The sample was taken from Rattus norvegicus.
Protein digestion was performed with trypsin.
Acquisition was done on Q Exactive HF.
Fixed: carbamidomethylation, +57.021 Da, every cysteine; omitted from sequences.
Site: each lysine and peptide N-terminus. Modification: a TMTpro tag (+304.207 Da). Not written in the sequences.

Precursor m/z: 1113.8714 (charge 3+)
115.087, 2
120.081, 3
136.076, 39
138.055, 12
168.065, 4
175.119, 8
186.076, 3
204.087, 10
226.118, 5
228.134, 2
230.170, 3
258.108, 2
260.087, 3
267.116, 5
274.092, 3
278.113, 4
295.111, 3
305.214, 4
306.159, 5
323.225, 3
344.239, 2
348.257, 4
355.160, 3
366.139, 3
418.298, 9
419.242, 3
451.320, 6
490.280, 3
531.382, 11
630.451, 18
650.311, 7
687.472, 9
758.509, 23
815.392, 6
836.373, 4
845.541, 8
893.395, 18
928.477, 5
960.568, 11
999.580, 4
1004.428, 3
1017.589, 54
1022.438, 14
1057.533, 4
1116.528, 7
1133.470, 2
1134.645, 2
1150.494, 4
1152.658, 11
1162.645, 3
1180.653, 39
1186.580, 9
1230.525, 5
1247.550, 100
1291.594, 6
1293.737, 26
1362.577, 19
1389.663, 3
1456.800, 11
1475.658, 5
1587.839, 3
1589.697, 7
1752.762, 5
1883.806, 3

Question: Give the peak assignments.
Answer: 136.076 = imm. Y | 175.119 = y1 | 226.118 = internal-PQ | 228.134 = internal-NL | 258.108 = internal-QE | 260.087 = internal-SDG | 267.116 = internal-YM-28 | 278.113 = internal-YN | 295.111 = internal-YM | 305.214 = whole tag | 306.159 = y2 | 355.160 = internal-PQE | 418.298 = b1 | 419.242 = y3 | 490.280 = y4 | 531.382 = b2 | 630.451 = b3 | 650.311 = y5 | 687.472 = b4 | 758.509 = b5 | 836.373 = y7 | 845.541 = b6 | 893.395 = y8 | 960.568 = b7 | 999.580 = b8-18 | 1004.428 = y9-18 | 1017.589 = b8 | 1022.438 = y9 | 1133.470 = y10-17 | 1150.494 = y10 | 1152.658 = a9 | 1162.645 = b9-18 | 1180.653 = b9 | 1230.525 = y11-17 | 1247.550 = y11 | 1293.737 = b10 | 1362.577 = y12 | 1456.800 = b11 | 1475.658 = y13 | 1587.839 = b12 | 1589.697 = y14 | 1752.762 = y15 | 1883.806 = y16

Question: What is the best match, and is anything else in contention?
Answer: LLVGASDGYLYMYNLDPQEGGECALMR (high)

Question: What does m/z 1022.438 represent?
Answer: m/z 1022.438 is due to y9, that is, the last 9 residues (EGGECALMR), charge 1+.

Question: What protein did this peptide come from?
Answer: WD repeat domain phosphoinositide-interacting protein 2 (Wipi2, Q6AY57), residues 327 to 353.